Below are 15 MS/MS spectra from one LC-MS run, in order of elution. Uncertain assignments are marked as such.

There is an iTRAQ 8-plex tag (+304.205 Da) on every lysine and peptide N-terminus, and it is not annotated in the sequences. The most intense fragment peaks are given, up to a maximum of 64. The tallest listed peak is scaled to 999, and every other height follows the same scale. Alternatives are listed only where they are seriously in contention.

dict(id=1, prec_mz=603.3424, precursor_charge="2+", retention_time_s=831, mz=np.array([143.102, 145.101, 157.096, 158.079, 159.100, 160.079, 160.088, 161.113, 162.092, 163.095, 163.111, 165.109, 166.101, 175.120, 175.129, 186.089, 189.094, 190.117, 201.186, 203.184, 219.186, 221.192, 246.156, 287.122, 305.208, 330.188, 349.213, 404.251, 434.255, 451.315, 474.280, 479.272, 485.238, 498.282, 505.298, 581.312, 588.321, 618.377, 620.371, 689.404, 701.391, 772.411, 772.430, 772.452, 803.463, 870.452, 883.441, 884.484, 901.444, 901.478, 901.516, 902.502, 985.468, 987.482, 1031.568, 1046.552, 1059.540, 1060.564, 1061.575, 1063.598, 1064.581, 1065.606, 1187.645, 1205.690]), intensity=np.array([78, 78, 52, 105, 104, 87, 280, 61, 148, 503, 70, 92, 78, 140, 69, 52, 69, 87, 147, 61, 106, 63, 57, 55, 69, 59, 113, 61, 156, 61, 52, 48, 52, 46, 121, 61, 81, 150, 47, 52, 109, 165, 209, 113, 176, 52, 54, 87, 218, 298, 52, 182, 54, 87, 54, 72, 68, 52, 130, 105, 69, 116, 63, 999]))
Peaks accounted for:
175.120: y1
588.321: y5
701.391: y6
772.430: y7
434.255: b1
505.298: b2
618.377: b3
689.404: b4
803.463: b5
1031.568: b7
Hits:
1. EAIANVER, probability 99%

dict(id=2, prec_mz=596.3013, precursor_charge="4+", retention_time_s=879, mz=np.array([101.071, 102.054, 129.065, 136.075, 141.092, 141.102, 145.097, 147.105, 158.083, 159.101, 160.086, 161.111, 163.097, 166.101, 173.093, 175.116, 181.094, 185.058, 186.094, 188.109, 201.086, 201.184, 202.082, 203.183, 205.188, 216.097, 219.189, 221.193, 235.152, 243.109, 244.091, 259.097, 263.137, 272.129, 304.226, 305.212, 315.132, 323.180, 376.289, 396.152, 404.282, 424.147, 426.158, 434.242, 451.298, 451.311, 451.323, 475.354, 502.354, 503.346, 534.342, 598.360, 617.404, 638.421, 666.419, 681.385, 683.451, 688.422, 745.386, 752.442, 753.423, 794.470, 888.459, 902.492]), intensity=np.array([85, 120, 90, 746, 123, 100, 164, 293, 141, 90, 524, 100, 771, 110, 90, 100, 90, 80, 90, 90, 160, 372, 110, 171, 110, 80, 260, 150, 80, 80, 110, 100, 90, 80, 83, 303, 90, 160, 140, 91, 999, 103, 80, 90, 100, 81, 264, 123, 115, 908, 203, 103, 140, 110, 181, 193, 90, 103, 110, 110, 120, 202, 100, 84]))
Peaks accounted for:
451.323: y1
598.360: y2
745.386: y3
404.282: b1
503.346: b2
666.419: b3
794.470: b4
376.289: a1
475.354: a2
638.421: a3
216.097: internal SGA
315.132: internal EAN
101.071: imm. Q
102.054: imm. E
136.075: imm. Y
305.212: cleaved tag
Hits:
1. VVYQNSGAEANEAM(ox)M(ox)K, probability 90%

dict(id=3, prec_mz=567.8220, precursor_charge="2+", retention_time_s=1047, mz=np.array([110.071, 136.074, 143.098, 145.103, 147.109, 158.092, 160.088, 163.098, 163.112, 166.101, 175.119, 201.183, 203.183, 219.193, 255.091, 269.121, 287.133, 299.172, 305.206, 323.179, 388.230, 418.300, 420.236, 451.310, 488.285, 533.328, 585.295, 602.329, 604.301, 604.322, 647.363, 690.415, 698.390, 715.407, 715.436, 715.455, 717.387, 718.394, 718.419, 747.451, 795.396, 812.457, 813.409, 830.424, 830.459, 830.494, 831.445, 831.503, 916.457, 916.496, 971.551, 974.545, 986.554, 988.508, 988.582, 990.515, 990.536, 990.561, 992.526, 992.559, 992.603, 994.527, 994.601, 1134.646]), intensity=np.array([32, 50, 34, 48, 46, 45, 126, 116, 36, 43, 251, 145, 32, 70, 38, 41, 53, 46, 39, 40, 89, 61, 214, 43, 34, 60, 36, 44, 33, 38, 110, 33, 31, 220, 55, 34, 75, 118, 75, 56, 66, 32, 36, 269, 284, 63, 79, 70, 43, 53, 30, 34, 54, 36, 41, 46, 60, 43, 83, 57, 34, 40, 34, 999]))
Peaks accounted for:
175.119: y1
488.285: y4
602.329: y5
715.407: y6
420.236: b1
533.328: b2
647.363: b3
718.394: b4
831.503: b5
158.092: y1-NH3
287.133: y2-NH3
585.295: y5-NH3
698.390: y6-NH3
1134.646: precursor
299.172: internal LNA
Hits:
1. DLNALER, probability 99%

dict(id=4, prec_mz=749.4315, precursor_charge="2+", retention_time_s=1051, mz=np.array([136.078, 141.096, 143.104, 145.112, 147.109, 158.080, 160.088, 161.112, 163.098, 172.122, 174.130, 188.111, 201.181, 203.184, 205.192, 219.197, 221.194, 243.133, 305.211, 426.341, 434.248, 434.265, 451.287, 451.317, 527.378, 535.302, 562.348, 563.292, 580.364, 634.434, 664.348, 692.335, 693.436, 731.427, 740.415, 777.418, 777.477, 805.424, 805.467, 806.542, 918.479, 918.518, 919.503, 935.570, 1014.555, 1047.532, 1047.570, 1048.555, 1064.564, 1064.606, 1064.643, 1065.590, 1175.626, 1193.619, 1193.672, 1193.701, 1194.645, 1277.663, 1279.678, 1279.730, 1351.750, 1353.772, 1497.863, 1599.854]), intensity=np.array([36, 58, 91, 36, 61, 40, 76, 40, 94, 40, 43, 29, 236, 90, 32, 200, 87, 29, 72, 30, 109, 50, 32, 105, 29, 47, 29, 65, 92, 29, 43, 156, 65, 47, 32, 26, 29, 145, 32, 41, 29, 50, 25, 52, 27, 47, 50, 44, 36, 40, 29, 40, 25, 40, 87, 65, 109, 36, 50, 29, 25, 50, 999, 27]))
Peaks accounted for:
451.317: y1
580.364: y2
693.436: y3
806.542: y4
935.570: y5
1064.606: y6
434.248: b1
563.292: b2
692.335: b3
805.424: b4
918.518: b5
1047.570: b6
562.348: y2-H2O
535.302: a2
664.348: a3
740.415: precursor-H2O^2
1497.863: precursor
305.211: cleaved tag
Hits:
1. EEEIIEK, probability 99%

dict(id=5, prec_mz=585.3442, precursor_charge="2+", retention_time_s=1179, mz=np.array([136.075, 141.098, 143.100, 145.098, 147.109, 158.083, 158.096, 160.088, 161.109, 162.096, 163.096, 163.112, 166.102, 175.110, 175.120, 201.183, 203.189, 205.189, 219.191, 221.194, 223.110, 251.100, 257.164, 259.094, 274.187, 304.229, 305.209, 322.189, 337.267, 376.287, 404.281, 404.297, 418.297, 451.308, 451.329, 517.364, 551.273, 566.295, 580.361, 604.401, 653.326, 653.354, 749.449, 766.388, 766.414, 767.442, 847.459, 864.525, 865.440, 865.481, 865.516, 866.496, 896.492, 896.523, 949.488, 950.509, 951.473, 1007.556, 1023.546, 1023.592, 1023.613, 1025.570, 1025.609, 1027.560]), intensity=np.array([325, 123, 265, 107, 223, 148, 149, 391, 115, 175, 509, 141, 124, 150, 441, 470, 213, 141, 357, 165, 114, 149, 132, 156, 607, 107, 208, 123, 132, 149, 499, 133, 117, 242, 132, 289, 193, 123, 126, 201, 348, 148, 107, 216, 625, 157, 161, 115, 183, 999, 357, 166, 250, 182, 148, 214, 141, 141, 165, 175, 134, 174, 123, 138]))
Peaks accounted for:
175.120: y1
274.187: y2
566.295: y4
653.326: y5
766.414: y6
404.281: b1
517.364: b2
604.401: b3
896.492: b5
257.164: y2-NH3
749.449: b4-H2O
376.287: a1
136.075: imm. Y
Hits:
1. VISYEVR, probability 98%

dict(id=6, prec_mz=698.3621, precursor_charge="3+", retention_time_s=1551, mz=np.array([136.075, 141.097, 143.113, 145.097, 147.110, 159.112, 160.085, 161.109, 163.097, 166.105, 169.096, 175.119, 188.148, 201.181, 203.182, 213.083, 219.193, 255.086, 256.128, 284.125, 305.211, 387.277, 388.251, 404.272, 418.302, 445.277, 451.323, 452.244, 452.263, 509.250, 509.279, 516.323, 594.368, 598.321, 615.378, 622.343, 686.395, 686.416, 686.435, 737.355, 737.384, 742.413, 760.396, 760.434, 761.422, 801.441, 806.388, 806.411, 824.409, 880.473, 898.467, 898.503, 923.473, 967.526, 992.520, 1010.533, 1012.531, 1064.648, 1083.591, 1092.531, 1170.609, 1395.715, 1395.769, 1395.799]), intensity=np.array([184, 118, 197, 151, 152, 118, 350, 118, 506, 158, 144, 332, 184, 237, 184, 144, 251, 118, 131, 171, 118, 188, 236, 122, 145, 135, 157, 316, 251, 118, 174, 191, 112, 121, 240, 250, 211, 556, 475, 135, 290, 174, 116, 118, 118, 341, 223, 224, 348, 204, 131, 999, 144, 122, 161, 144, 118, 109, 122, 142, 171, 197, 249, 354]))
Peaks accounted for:
175.119: y1
387.277: y3
516.323: y4
615.378: y5
686.416: y6
801.441: y7
898.503: y8
1012.531: y9
1083.591: y10
1170.609: y11
452.244: b1
509.279: b2
622.343: b3
737.384: b4
824.409: b5
923.473: b6
1010.533: b7
880.473: y8-H2O
806.411: b5-H2O
992.520: b7-H2O
594.368: a3
284.125: internal PDA
305.211: cleaved tag
Hits:
1. M(ox)GIDSVSANPDAVELVR, probability 99%

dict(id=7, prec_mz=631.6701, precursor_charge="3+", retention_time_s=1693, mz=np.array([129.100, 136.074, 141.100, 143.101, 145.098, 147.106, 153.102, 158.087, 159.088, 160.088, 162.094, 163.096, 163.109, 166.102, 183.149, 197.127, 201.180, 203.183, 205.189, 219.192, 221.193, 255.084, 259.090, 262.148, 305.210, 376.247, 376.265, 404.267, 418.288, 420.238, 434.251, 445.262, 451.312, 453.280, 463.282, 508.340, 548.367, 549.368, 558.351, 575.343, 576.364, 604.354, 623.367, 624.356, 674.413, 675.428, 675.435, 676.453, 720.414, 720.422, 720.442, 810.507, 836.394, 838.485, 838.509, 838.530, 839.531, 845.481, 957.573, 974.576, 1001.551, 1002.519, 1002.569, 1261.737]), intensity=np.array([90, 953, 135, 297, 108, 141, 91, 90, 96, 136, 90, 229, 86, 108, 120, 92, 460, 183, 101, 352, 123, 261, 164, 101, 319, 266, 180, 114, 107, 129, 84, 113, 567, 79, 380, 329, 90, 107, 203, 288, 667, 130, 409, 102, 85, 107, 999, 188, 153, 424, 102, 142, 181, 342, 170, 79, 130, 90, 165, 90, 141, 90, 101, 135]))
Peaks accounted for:
262.148: y2
836.394: y7
575.343: b3
674.413: b4
305.210: cleaved tag
Hits:
1. VGNVVANVPFNTDSR, probability 90%

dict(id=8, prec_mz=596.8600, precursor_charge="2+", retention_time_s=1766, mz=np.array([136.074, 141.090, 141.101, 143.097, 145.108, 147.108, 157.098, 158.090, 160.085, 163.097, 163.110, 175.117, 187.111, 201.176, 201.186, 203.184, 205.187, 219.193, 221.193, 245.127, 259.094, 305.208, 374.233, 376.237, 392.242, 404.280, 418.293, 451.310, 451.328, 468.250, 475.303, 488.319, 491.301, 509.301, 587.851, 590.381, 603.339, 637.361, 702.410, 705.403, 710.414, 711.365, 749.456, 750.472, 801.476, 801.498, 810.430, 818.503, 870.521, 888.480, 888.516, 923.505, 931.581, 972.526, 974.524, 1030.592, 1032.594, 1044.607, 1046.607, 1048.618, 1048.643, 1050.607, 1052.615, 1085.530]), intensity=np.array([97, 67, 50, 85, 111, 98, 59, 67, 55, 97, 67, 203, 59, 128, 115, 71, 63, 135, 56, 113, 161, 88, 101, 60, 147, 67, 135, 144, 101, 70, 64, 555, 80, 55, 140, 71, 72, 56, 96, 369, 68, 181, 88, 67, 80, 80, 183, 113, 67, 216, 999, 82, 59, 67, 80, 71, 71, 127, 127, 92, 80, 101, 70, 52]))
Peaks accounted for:
175.117: y1
488.319: y4
603.339: y5
702.410: y6
801.476: y7
392.242: b1
491.301: b2
590.381: b3
705.403: b4
818.503: b5
931.581: b6
158.090: y1-NH3
245.127: y2-NH3
587.851: precursor-H2O^2
Hits:
1. SVVDLLSR, probability 99%

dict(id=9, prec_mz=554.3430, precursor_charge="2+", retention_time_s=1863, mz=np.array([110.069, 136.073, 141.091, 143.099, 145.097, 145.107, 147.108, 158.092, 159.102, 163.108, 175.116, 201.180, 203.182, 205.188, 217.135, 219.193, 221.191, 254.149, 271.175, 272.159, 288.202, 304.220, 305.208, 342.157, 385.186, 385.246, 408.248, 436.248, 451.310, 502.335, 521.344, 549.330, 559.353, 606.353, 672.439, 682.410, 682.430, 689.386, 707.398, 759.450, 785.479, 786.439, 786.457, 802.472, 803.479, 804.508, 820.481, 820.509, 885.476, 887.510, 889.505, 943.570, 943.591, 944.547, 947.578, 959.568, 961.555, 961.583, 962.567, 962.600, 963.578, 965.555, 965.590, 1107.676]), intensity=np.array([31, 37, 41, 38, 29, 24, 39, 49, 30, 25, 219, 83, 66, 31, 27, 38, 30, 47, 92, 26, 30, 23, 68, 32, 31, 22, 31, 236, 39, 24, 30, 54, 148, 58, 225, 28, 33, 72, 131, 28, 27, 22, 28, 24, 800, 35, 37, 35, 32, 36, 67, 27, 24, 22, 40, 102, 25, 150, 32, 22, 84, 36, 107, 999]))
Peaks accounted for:
175.116: y1
288.202: y2
502.335: y4
606.353: b3
707.398: b4
820.481: b5
158.092: y1-NH3
271.175: y2-NH3
689.386: b4-H2O
802.472: b5-H2O
1107.676: precursor
305.208: cleaved tag
Hits:
1. FGPTLIR, probability 80%
2. FPGTLIR, probability 5%
These differ by one swap of neighbours.

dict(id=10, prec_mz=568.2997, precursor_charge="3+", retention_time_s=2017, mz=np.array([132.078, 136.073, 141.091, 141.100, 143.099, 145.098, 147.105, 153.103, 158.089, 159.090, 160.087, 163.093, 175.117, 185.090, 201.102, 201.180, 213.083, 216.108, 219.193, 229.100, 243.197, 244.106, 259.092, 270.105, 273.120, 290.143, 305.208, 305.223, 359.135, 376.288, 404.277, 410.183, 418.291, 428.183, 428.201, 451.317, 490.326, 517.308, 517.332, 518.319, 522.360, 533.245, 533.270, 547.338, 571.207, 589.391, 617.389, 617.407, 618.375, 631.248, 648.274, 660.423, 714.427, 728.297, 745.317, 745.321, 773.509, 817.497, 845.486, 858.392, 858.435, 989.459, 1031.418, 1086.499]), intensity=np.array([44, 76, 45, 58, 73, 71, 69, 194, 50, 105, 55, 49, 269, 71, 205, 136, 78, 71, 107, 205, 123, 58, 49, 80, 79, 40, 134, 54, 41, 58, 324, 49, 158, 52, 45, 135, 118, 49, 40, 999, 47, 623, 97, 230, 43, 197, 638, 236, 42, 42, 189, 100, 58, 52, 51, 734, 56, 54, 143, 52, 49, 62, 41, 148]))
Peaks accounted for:
175.117: y1
290.143: y2
533.245: y4
648.274: y5
745.321: y6
858.392: y7
989.459: y8
1086.499: y9
404.277: b1
518.319: b2
617.389: b3
714.427: b4
845.486: b5
158.089: y1-NH3
273.120: y2-NH3
631.248: y5-NH3
728.297: y6-NH3
376.288: a1
490.326: a2
589.391: a3
201.102: internal PM-CO
229.100: internal PM
244.106: internal GW
270.105: internal PDG
359.135: internal DGW
571.207: internal PDGWD
159.090: imm. W
305.208: cleaved tag
Hits:
1. VNVPMIPDGWDR, probability 99%

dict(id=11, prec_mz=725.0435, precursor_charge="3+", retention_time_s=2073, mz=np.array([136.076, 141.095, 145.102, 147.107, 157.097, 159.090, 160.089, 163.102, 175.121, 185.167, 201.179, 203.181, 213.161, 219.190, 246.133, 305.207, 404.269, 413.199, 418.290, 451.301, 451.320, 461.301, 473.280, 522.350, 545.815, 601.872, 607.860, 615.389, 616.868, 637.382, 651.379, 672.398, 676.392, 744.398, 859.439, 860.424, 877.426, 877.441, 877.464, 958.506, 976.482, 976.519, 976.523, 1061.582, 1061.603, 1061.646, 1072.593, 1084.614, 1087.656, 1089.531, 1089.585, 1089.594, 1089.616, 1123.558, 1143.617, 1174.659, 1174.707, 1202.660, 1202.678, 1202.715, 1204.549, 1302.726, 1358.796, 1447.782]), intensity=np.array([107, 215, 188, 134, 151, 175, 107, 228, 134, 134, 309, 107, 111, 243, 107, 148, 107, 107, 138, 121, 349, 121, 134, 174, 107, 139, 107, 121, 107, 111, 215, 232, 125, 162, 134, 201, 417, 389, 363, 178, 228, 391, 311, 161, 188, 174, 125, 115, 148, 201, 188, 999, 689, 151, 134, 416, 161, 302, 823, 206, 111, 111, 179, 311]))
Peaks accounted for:
175.121: y1
473.280: y4
744.398: y7
859.439: y8
958.506: y9
1089.531: y10
1204.549: y11
461.301: b2
672.398: b4
1084.614: b8
Hits:
1. VGPNPTVDMVDEAAQLGR, probability 90%

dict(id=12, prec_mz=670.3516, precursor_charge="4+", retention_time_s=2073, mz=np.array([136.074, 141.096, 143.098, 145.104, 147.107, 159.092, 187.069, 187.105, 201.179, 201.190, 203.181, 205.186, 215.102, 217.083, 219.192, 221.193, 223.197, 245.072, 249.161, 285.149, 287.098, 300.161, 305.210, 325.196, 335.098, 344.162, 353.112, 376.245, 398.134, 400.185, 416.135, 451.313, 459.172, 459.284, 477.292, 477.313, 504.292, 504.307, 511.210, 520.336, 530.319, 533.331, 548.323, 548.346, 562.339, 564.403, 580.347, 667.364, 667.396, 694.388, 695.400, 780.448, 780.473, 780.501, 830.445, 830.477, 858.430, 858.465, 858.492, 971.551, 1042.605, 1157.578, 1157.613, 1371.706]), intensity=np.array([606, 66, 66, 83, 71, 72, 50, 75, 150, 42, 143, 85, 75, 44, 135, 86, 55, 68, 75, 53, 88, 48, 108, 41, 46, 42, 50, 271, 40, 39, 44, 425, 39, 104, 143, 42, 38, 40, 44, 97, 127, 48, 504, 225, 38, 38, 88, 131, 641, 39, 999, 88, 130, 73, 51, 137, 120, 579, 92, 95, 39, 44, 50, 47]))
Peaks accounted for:
451.313: y1
667.396: y3
780.473: y4
504.307: y6^2
376.245: b1
477.292: b2
695.400: b4
858.465: b5
971.551: b6
1042.605: b7
1157.613: b8
1371.706: b10
562.339: y2-H2O
325.196: y3-H2O^2
459.284: b2-H2O
530.319: b3-H2O
520.336: a3
187.069: internal AD
187.105: internal DV-CO
215.102: internal DV
217.083: internal SE
459.172: internal DVDE
136.074: imm. Y
305.210: cleaved tag
Hits:
1. ATAFYIADVDENGNIISEK, probability 99%

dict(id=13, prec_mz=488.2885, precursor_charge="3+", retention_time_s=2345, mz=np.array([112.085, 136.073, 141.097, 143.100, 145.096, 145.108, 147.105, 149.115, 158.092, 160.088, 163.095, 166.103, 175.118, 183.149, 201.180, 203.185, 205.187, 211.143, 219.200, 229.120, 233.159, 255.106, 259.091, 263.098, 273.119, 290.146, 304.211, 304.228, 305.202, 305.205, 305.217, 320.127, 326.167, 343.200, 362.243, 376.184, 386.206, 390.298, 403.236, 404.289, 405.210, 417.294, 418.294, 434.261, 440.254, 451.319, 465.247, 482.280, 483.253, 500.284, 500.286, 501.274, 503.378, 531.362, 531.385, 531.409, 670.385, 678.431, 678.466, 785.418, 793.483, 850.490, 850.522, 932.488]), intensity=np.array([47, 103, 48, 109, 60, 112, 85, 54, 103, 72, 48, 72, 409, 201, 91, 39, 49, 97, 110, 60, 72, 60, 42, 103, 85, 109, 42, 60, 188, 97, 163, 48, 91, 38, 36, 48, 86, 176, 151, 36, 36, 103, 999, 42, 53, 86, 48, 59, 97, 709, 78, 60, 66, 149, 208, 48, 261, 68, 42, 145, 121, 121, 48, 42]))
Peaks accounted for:
175.118: y1
290.146: y2
403.236: y3
500.284: y4
670.385: y6
785.418: y7
932.488: y8
418.294: b1
531.385: b2
793.483: b4
850.490: b5
158.092: y1-NH3
273.119: y2-NH3
386.206: y3-NH3
483.253: y4-NH3
390.298: a1
503.378: a2
482.280: precursor-H2O^3
183.149: internal IP-CO
211.143: internal IP
229.120: internal LD
320.127: internal FDG
376.184: internal LFD
Hits:
1. ILFDGIPLDR, probability 99%

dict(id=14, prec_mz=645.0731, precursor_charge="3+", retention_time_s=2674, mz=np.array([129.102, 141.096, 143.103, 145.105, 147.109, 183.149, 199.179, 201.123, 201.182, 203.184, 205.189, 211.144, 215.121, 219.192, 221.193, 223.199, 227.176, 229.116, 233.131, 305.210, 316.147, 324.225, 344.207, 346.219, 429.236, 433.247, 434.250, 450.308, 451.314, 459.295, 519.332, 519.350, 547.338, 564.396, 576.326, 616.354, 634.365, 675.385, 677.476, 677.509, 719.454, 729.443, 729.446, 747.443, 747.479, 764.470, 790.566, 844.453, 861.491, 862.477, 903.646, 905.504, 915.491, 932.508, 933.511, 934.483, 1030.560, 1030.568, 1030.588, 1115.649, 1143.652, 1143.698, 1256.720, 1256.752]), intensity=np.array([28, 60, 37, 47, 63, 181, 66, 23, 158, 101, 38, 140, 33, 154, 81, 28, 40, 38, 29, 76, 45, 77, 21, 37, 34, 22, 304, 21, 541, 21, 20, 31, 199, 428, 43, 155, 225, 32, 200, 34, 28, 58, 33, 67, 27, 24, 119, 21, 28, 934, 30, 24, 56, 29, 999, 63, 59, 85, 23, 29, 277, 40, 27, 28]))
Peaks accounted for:
451.314: y1
564.396: y2
677.476: y3
790.566: y4
903.646: y5
434.250: b1
547.338: b2
634.365: b3
747.443: b4
862.477: b5
933.511: b6
1030.568: b7
1143.652: b8
1256.752: b9
616.354: b3-H2O
729.446: b4-H2O
844.453: b5-H2O
915.491: b6-H2O
519.350: a2
719.454: a4
1115.649: a8
183.149: internal PI-CO
201.123: internal LS
211.144: internal PI
229.116: internal LD
316.147: internal SLD
324.225: internal PIL
305.210: cleaved tag
Hits:
1. ELSLDAPILLLK, probability 99%

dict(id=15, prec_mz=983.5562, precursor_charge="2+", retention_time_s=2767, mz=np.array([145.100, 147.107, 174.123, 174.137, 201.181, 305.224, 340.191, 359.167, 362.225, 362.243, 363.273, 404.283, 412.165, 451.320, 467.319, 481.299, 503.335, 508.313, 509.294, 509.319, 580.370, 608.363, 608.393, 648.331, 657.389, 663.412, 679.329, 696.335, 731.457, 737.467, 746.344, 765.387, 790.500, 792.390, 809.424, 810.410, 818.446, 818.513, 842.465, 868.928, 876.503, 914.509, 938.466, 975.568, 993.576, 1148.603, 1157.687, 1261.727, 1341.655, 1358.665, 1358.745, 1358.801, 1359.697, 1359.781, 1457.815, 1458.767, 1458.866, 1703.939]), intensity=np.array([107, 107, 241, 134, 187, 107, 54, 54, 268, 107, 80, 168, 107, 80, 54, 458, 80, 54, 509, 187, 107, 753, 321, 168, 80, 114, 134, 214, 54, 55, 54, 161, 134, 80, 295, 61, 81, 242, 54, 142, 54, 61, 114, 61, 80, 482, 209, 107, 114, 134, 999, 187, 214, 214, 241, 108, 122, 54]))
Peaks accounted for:
696.335: y5
809.424: y6
938.466: y7
1148.603: y9
1358.745: y11
1457.815: y12
362.225: b1
509.294: b2
608.363: b3
818.513: b5
1157.687: b8
679.329: y5-NH3
792.390: y6-NH3
481.299: a2
580.370: a3
359.167: internal PFN
Hits:
1. GFVPLPIEIPFNYR, probability 90%

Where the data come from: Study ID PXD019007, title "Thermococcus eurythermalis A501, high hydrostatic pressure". Sample: Thermococcus eurythermalis. Quantitative proteomics of the hyperthermophilic, piezophilic archaeon Thermococcus eurythermalis A501 under extreme stresses, here high hydrostatic pressure. Cells grown at 40 MPa (at 85°C and 95°C) were compared with the optimal condition (85°C, pH 7, 2.3% NaCl, 10 MPa), using quadruplicate cultures and 8-plex iTRAQ labelling. Experimental condition: strain: A501; material: cells; medium: Thermococcales rich medium; genome: CP008887-CP008888. Digestion enzyme: trypsin. Analysis was carried out on TripleTOF 5600.